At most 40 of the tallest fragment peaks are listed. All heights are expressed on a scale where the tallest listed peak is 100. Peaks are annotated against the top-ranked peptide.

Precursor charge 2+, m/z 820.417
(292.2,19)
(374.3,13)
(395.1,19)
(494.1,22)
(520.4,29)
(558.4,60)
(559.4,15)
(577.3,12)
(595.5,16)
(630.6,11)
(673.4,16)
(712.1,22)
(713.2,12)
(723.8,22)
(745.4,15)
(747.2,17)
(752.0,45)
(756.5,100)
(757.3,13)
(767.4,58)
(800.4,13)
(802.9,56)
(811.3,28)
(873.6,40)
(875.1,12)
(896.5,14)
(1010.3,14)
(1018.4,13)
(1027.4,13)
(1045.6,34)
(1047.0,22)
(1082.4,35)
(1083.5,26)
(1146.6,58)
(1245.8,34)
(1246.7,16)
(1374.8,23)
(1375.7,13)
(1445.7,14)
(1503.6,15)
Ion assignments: 374.3: y3 | 558.4: y5 | 673.4: y6 | 873.6: y8 | 1045.6: y10 | 1146.6: y11 | 1245.8: y12 | 1374.8: y13 | 1445.7: y14 | 723.8: y14(2+) | 752.0: y15(2+) | 395.1: b4 | 494.1: b5 | 595.5: b6 | 767.4: b8 | 896.5: b9 | 1082.4: b11 | 712.1: b14(2+) | 577.3: b6-H2O | 811.3: p-H2O(2+) | 559.4: y5 isotope | 1083.5: b11 isotope | 1246.7: y12 isotope | 1375.7: y13 isotope
Potential peptides:
1) HGAEVTGDEADALRAK: very strong
Modifications: none; Chemical formula: C67H110N22O26; Monoisotopic mass: 1638.7962 Da; Matched intensity: 64%; Backbone bonds with an ion: 12 of 15; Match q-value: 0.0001

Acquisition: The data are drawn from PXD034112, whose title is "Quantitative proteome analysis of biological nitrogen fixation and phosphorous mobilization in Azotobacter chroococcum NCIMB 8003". Conditions of this sample: organism: Azotobacter chroococcum; strain: NCIMB 8003; material: cells. The proteins were cleaved with trypsin. The spectra come from Orbitrap Fusion, and fragmentation was by CID. The fragment scans are low resolution (about ±0.5 m/z).